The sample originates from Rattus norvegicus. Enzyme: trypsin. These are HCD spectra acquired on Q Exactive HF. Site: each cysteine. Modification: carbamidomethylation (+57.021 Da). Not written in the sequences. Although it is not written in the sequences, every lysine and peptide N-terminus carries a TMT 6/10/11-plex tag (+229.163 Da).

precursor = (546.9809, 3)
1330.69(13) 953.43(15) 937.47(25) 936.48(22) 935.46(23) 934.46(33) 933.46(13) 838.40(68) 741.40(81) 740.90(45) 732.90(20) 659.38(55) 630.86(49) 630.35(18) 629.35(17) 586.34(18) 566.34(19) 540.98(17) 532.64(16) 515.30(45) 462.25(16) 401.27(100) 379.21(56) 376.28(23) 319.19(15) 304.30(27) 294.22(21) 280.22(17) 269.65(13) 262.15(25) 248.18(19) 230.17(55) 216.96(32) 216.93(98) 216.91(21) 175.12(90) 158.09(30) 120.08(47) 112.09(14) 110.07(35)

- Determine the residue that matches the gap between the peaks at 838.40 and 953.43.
  Delta = 115.03; match: aspartate (D) (residue mass 115.03).

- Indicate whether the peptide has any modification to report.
  No reportable modification.

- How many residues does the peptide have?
  11 residues in total.

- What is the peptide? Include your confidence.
  #1 KVDTGTAEGFR, 99%

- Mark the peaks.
  * 112.09 = Imm-R-NH3
* 120.08 = Imm-F
* 158.09 = y1-NH3
* 175.12 = y1
* 230.17 = whole tag
* 294.22 = b1²⁺
* 379.21 = y3
* 401.27 = b3²⁺
* 540.98 = p-H2O³⁺
* 566.34 = b7²⁺
* 630.86 = b8²⁺
* 659.38 = b9²⁺
* 838.40 = y8
* 953.43 = y9

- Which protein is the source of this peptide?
  Similar to thyroid hormone receptor interactor 11 (LOC314393, A6JEJ2), residues 1753 to 1763; the same sequence is also encoded elsewhere (other genes: 1).